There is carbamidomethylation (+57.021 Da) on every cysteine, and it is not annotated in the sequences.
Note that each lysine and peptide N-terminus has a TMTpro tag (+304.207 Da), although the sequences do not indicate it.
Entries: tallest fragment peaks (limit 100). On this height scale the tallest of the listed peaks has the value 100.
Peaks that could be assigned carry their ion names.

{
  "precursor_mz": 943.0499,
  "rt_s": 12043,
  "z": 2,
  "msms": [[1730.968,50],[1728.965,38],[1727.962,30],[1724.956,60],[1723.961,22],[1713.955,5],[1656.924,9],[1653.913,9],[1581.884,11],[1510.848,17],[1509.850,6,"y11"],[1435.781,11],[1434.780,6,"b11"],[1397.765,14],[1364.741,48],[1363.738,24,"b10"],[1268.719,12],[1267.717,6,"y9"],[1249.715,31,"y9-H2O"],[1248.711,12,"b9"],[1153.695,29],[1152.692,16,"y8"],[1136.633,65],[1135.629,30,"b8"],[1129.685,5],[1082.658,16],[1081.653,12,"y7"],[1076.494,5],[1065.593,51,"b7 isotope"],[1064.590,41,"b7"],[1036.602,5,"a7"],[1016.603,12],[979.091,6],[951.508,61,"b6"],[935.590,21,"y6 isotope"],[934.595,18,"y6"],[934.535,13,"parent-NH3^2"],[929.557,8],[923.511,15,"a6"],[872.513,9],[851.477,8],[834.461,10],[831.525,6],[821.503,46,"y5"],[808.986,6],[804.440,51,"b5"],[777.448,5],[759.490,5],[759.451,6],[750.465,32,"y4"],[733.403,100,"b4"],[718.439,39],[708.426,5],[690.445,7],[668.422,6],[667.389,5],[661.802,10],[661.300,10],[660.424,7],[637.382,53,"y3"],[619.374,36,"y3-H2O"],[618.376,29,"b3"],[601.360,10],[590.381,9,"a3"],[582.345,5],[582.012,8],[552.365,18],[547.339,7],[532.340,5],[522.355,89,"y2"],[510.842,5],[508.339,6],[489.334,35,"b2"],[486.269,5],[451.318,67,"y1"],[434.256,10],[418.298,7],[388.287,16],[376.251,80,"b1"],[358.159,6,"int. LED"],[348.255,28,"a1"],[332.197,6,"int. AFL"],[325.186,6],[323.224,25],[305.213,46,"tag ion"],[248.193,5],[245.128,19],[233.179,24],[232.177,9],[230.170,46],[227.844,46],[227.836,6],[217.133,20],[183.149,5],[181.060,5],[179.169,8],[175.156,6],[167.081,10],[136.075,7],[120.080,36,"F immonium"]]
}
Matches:
#1 ALEDAFLAIDAK [confident]
Mass error: -0.1 ppm
Bond coverage: 11 of 11
Protein: Protein phosphatase 1G (PPM1G, O15355)
Residues: 93-104
Taxon: Homo sapiens
Residues the ladder does not order: none

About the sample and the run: Sample origin: Homo sapiens. Cell pellets lysed in guanidine HCl, reduced, alkylated, LysC/trypsin digested, TMTpro 18-plex labelled and pooled; TiO2 phosphopeptide enrichment with flow-through kept; high-pH reversed-phase fractionation; Orbitrap LC-MS/MS with HCD MS2. Sample details: method: TMTpro 18-plex, Orbitrap HCD MS2. Digested with trypsin. Tandem mass spectra were obtained by HCD.